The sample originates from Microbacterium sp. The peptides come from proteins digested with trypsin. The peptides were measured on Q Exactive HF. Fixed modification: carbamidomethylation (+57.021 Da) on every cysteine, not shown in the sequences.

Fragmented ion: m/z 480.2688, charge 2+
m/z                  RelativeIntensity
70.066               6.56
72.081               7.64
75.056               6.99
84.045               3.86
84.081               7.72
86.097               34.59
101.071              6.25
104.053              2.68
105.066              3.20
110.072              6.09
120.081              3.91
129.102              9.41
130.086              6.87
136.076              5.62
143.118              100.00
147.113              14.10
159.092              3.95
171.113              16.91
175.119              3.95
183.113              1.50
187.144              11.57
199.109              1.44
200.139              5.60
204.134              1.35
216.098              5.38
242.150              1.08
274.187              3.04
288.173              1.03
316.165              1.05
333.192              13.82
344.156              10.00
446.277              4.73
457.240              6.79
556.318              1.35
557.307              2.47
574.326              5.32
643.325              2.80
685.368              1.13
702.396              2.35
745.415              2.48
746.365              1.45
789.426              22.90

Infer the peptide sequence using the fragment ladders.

The precursor sits at m/z 480.2688 with charge 2+, so the neutral mass is 958.523 Da.

y series, C-terminal residue first, counted from water plus a proton (19.018):
y1 147.113: +128.095 = K
y2 333.192: +186.079 = W
y3 446.277: +113.085 = L/I
y5 702.396: +256.119 = a mass that would fit Q + Q
y6 789.426: +87.030 = S
From the last y ion to the whole peptide (MH+): 170.10 = maybe A + V, or G + L/I; order not shown

Sequence with mass gaps: [170.10]S[256.119]LWK. I and L are not distinguished.

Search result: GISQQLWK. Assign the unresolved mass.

- GI: calculated 170.106, observed 170.10
- QQ: calculated 256.117, observed 256.119
Its calculated mass is 958.524 Da, and the precursor gives 958.523.

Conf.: 0.99
Fragment assignments: 143.118 (a2), 86.097 (L/I immonium), 789.426 (y6), 171.113 (b2), 147.113 (y1), 333.192 (y2), 344.156 (int SQQ), 129.102 (y1-H2O), 84.081 (K-NH3 immonium), 130.086 (y1-NH3), 457.240 (int ISQQ), 101.071 (Q immonium), 216.098 (int SQ), 446.277 (y3), 159.092 (W immonium), 84.045 (Q-NH3 immonium), 557.307 (y4-NH3), 702.396 (y5), 685.368 (y5-NH3), 242.150 (int QL), 316.165 (y2-NH3)